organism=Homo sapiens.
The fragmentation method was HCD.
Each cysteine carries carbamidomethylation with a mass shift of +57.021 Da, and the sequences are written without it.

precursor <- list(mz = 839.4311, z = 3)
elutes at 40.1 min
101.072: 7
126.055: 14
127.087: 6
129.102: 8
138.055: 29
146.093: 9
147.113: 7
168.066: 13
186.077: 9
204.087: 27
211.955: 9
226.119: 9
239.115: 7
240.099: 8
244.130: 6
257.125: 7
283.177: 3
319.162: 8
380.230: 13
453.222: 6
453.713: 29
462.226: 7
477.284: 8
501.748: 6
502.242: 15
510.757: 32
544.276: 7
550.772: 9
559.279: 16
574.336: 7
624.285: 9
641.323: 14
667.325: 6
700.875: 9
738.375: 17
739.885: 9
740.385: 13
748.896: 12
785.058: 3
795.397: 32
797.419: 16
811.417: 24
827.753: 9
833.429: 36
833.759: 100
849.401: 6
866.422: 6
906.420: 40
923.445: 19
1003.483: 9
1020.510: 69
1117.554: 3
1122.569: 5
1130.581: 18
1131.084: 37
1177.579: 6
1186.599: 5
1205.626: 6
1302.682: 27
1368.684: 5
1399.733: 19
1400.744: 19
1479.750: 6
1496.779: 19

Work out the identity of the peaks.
{"a1": 101.072, "y1-H2O": 129.102, "y1": 147.113, "PQ internal": 226.119, "b2-H2O": 239.115, "b2-NH3": 240.099, "y2-H2O": 244.130, "b2": 257.125, "PGK internal": 283.177, "y3": 319.162, "PPGK internal": 380.230, "b9-H2O 2+": 453.222, "b9-NH3 2+": 453.713, "b9 2+": 462.226, "PPPGK internal": 477.284, "b10-H2O 2+": 501.748, "b10-NH3 2+": 502.242, "b10 2+": 510.757, "y5": 544.276, "b11-NH3 2+": 550.772, "b11 2+": 559.279, "PPPPGK internal": 574.336, "b6-NH3": 624.285, "b6": 641.323, "b7": 738.375, "b15-H2O 2+": 739.885, "b15-NH3 2+": 740.385, "b15 2+": 748.896, "y8": 795.397, "b16 2+": 797.419, "precursor-H2O 3+": 833.429, "precursor-NH3 3+": 833.759, "b8-NH3": 849.401, "b8": 866.422, "b9-NH3": 906.420, "b9": 923.445, "b10-NH3": 1003.483, "b10": 1020.510, "b11": 1117.554, "y23 2+": 1130.581, "y23 2+ isotope": 1131.084, "y12": 1205.626, "y13": 1302.682, "b14": 1368.684, "y14": 1399.733, "y14 isotope": 1400.744, "b15-NH3": 1479.750, "b15": 1496.779}

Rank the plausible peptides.
QQGGNRPQGPPPPGKPQGPPPQGDK
Confidence: 0.99

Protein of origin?
Basic salivary proline-rich protein 1 (PRB1, P04280), residues 245 to 269.

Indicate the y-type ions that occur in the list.
y1, y3, y5, y8, y12, y13, y14 and y23.